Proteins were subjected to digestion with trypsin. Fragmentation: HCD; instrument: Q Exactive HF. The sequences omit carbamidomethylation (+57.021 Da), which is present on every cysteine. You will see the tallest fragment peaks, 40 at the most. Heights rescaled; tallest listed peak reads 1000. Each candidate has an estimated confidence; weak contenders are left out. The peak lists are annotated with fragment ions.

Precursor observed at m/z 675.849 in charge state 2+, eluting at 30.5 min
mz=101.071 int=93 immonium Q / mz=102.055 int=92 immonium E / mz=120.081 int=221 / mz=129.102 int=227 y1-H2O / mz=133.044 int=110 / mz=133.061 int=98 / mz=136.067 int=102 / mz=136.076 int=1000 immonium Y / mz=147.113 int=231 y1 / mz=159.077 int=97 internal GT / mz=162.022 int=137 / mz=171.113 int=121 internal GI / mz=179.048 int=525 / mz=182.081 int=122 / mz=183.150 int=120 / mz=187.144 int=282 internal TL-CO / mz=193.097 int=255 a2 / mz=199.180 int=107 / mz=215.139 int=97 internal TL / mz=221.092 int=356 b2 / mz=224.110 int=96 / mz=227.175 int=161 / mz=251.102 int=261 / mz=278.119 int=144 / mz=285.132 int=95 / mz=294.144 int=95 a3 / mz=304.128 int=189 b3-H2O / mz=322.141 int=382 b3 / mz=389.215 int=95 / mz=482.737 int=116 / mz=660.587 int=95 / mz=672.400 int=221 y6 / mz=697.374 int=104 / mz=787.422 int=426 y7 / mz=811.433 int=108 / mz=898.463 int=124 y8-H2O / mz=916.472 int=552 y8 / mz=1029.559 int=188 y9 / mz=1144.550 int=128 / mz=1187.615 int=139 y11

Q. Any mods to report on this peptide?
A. The answer is no.

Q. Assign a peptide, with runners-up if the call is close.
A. YGTLEDVQQGIK [99%]

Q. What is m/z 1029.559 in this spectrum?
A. Peak at m/z 1029.559, assigned y9: the last 9 residues (LEDVQQGIK), charge 1+.

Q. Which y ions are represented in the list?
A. y1, y6, y7, y8, y9 and y11.

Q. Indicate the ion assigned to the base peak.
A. m/z 136.076 is assigned as immonium Y, that is, the immonium ion of tyrosine.